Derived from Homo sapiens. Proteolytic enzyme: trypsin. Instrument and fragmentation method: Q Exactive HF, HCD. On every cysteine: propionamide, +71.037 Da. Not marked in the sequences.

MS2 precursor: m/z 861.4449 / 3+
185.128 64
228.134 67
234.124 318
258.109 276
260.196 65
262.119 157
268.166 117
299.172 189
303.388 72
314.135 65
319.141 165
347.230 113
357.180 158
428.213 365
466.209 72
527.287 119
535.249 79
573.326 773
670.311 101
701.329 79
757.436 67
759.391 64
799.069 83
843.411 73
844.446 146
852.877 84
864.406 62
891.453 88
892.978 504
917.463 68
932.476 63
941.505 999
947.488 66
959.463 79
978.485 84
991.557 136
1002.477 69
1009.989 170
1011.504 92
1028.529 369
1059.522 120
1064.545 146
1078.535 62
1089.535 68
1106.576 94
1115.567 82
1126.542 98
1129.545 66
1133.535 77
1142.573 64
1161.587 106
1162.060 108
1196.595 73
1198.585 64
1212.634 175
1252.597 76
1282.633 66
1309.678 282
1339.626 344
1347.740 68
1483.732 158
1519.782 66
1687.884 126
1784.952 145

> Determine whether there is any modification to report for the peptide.
Negative.

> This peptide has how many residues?
The peptide is 24 residues long.

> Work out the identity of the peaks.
{"260.196": "y2", "347.230": "y3", "573.326": "y5", "757.436": "y7", "991.557": "y9", "1106.576": "y10", "1347.740": "y12", "1519.782": "y14", "1687.884": "y16", "844.446": "y16(2+)", "1784.952": "y17", "892.978": "y17(2+)", "941.505": "y18(2+)", "1028.529": "y19(2+)", "1142.573": "y21(2+)", "299.172": "b3", "428.213": "b4", "527.287": "b5", "701.329": "b6", "1162.060": "b22(2+)", "1089.535": "y10-17", "185.128": "internal-AI", "228.134": "internal-VQ", "258.109": "internal-QE", "314.135": "internal-PES", "357.180": "internal-VQE", "466.209": "internal-CPPP", "535.249": "internal-PPPAGD"}

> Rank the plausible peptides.
AVQEVCPPPAGDKLDSFAIPESLK - very high

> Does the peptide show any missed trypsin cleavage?
1 missed, following K13.

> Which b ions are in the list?
b3, b4, b5, b6 and b22.

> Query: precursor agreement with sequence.
theoretical_mz=861.4439; error=+1.2 ppm.